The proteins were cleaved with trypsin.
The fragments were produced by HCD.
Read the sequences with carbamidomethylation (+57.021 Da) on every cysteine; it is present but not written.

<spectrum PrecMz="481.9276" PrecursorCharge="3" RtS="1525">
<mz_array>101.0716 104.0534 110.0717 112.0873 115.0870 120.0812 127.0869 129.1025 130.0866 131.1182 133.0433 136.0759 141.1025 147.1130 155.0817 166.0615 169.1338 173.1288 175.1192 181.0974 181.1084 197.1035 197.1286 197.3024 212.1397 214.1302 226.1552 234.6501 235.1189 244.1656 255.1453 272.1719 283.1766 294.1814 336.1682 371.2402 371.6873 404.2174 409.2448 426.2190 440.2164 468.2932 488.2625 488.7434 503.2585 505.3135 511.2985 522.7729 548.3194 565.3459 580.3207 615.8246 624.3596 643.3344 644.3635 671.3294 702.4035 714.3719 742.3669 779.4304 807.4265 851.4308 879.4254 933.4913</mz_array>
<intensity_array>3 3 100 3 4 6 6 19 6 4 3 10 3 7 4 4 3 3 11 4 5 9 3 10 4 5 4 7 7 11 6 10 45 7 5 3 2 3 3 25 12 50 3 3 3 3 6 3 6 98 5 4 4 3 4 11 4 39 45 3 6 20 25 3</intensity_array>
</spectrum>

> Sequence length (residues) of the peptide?
Residue count: 13.

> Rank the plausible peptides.
#1 GRPSLCAHPPVPR (99%)

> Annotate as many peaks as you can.
imm(H): 110.0717
imm(R-17): 112.0873
imm(C(cam)): 133.0433
int PV-28: 169.1338
y1: 175.1192
b2-17: 197.1035
int PV: 197.1286
b2: 214.1302
y4^2+: 234.6501
int HP: 235.1189
y2-17: 255.1453
y2: 272.1719
y5^2+: 283.1766
int PPV: 294.1814
b6^2+: 336.1682
y3: 371.2402
b7^2+: 371.6873
b8^2+: 440.2164
y4: 468.2932
b9^2+: 488.7434
b5: 511.2985
y5-17: 548.3194
y5: 565.3459
y11^2+: 615.8246
a6: 643.3344
b6: 671.3294
y6: 702.4035
a7: 714.3719
b7: 742.3669
a8: 851.4308
b8: 879.4254

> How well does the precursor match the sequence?
The m/z should be 481.9261 in theory, so the error is +3.1 ppm.

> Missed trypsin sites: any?
No.

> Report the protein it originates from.
Zinc finger protein 764 (ZNF764, Q96H86), residues 158 to 170.